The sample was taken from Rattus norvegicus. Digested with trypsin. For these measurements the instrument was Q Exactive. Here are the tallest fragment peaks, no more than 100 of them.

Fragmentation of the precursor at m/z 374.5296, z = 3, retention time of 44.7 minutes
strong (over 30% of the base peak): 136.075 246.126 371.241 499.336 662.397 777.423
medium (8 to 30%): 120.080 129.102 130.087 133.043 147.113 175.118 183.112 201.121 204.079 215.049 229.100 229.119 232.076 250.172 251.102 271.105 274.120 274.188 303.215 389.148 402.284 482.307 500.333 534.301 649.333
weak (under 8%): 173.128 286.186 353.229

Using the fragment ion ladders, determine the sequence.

The precursor ion at m/z 374.5296 carries charge 3+, so its neutral mass is 1120.567 Da.

y ladder (C-terminus first), start = water + proton (19.018):
y1 147.113: +128.095 = K
y2 303.215: +156.102 = R
y3 402.284: +99.069 = V
y4 499.336: +97.052 = P
y5 662.397: +163.061 = Y
y6 777.423: +115.026 = D
Remainder from the last y ion to MH+: 344.15 = a gap that this step does not resolve

The steps fix (344.15 Da)DYPVRK, where a mass stands for residues that they leave open.

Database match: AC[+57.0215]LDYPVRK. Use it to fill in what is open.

AC[+57.0215]L weighs 344.152, for the gap of 344.15.
The whole peptide comes to 1120.570 Da, against 1120.567 measured.

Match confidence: 0.99
Peak assignments: 129.102 y1-H2O, 130.087 y1-NH3, 133.043 C(cam) immonium, 136.075 Y immonium, 147.113 y1, 204.079 a2, 229.119 internal LD, 232.076 b2, 246.126 internal C[+57.0215]L-CO, 250.172 y4++, 274.120 internal C[+57.0215]L, 286.186 y2-NH3, 303.215 y2, 353.229 internal PVR, 389.148 internal C[+57.0215]LD, 402.284 y3, 482.307 y4-NH3, 499.336 y4, 662.397 y5, 777.423 y6